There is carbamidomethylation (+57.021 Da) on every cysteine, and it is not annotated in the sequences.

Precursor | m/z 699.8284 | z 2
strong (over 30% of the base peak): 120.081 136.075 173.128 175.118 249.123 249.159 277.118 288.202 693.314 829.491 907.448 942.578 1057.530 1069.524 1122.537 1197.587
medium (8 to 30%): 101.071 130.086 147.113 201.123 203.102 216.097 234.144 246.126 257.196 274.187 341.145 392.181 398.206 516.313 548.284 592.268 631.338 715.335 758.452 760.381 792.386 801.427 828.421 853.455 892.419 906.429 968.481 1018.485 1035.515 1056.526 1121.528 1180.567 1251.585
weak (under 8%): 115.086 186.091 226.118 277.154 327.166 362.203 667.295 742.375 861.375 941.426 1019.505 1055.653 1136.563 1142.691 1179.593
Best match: FESQFEDLDIR
How sure: 0.99
Mods: none | Formula: C62H91N15O22 | Theoretical neutral mass: 1397.6463 Da | Precursor error: -2.9 ppm | Explained intensity: 44%
Annotated peaks: 175.118 y1 +R, 288.202 y2 +I, 516.313 y4 +LD, 631.338 y5 +D, 760.381 y6 +E, 907.448 y7 +F, 1035.515 y8 +Q, 1122.537 y9 +S, 1251.585 y10 +E, 277.118 b2 +FE, 742.375 y6-H2O, 1018.485 y8-NH3, 249.123 a2, 216.097 internal SQ, 101.071 immonium Q, 120.081 immonium F
Another precursor seems to contribute: FDAQGFAPQDINVTSSENR (3+, m/z 699.33): 592.268 y5, 693.314 y6, 792.386 y7, 906.429 y8, 1019.505 y9

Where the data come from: The sample material stems from Schistosoma mansoni. The sample: material: esophageal fragment of adult worm; time: adult, 45 days after mouse infection. Digestion of the proteins employed trypsin. Which instrument? Q Exactive HF.